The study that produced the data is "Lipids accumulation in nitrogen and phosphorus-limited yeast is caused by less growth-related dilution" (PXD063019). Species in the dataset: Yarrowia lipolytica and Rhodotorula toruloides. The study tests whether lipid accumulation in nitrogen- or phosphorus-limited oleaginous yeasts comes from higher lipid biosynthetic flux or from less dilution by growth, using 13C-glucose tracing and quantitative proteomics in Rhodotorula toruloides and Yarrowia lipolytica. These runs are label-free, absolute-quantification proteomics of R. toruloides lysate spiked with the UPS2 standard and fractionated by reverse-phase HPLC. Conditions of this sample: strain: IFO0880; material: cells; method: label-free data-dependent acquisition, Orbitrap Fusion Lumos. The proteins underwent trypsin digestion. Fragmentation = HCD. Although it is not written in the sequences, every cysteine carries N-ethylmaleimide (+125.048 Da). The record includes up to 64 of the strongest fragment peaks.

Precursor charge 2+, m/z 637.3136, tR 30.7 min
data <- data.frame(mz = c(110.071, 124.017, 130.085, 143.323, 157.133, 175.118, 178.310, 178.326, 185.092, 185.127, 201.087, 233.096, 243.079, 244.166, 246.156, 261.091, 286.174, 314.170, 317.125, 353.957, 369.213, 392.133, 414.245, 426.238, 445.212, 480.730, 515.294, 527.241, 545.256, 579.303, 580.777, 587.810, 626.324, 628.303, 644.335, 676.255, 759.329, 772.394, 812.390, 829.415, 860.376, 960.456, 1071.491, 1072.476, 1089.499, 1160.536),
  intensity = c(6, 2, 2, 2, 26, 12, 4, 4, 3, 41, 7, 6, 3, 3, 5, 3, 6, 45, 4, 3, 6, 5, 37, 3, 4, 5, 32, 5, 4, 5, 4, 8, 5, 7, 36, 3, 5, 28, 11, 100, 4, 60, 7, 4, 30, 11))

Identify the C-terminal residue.
The residue is arginine (R).

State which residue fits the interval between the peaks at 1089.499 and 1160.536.
A residue mass of 71.037, that of alanine (A), matches the observed gap of 71.037.

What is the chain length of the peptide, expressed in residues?
Peptide length = 12 residues.

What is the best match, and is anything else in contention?
LAEMGQETPAAR
ID confidence: 0.99
Could also be: none in contention

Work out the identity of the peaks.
{"175.118": "y1", "246.156": "y2", "414.245": "y4", "515.294": "y5", "644.335": "y6", "772.394": "y7", "829.415": "y8", "960.456": "y9", "480.730": "y9++", "1089.499": "y10", "545.256": "y10++", "1160.536": "y11", "580.777": "y11++", "185.127": "b2", "314.170": "b3", "445.212": "b4", "759.329": "b7", "860.376": "b8", "626.324": "y6-H2O", "812.390": "y8-NH3", "1071.491": "y10-H2O", "1072.476": "y10-NH3", "157.133": "a2", "286.174": "a3", "628.303": "p-H2O++", "201.087": "int(AE)", "233.096": "int(EM-CO)", "243.079": "int(EM-H2O)", "261.091": "int(EM)", "317.125": "int(MGQ)"}

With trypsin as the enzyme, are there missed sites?
Missed cleavages: none.

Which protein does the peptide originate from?
RHTO0S04e02300g1_1 (RHTO0S_04e02300g, A0A061APR3, Rhodotorula toruloides), residues 224 to 235; number of other genes with the same peptide: 2.

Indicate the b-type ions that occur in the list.
b2, b3, b4, b7 and b8.

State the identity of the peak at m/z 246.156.
m/z 246.156 is identified as y2, representing the last 2 residues (AR), charge 1+.